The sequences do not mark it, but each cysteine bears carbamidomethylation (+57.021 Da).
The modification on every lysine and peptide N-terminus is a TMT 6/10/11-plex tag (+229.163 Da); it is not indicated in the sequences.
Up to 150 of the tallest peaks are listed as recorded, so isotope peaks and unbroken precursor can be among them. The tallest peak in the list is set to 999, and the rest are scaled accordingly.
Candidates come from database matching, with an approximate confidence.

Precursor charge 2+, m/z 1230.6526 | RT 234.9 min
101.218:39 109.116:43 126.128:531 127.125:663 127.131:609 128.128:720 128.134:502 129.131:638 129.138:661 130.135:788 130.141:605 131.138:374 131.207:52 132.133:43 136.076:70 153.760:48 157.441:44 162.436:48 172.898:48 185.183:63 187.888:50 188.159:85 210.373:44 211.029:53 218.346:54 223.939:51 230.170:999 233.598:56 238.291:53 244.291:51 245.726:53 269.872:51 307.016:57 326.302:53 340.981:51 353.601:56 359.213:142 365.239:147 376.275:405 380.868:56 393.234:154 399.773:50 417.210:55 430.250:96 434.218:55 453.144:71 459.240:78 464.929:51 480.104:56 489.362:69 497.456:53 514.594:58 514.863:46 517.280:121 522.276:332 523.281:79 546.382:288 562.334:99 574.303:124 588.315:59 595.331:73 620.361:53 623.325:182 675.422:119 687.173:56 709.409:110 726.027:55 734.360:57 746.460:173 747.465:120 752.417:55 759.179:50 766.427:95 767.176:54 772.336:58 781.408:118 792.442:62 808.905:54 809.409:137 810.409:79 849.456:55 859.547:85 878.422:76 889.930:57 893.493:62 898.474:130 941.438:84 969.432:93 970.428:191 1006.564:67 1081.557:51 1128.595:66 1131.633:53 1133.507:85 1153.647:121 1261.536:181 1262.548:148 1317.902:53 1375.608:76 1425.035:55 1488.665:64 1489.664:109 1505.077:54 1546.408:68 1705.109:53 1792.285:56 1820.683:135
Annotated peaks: 376.275 [y1 +K]; 489.362 [y2 +L]; 546.382 [y3 +G]; 675.422 [y4 +E]; 746.460 [y5 +A]; 859.547 [y6 +I]; 393.234 [b1 +Y]; 522.276 [b2 +E]; 623.325 [b3 +T]; 809.409 [b4 +W]; 969.432 [b5 +C]; 1261.536 [b7 +YE]; 1488.665 [b9 +LN]; 365.239 [a1]; 595.331 [a3]; 781.408 [a4]; 941.438 [a5]; 453.144 [internal-CYE]; 136.076 [imm(Y)]; 230.170 [whole tag]; 126.128 [reporter]; 127.125 [reporter]; 127.131 [reporter]; 128.128 [reporter]; 128.134 [reporter]; 129.131 [reporter]; 129.138 [reporter]; 130.135 [reporter]; 130.141 [reporter]; 131.138 [reporter]; 523.281 [b2 M+1]; 747.465 [y5 M+1]; 810.409 [b4 M+1]; 1262.548 [b7 M+1]; 1489.664 [b9 M+1]
Plausible peptides:
  YETWCYELNLIAEGLK | high, 99%
Formula: C108[13C]8H176N22[15N]2O32S | Monoisotopic mass: 2459.2812 Da | Explained intensity: 69% | From protein: AMP deaminase 1 (Ampd1, Q3V1D3) | Neutral mass: 2459.291 Da | Order not fixed by the main ion series: Y6-E7, L8-N9

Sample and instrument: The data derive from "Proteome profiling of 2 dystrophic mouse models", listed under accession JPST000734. Origin (species): Mus musculus. Digest: trypsin. Which instrument and fragmentation? Q Exactive and HCD.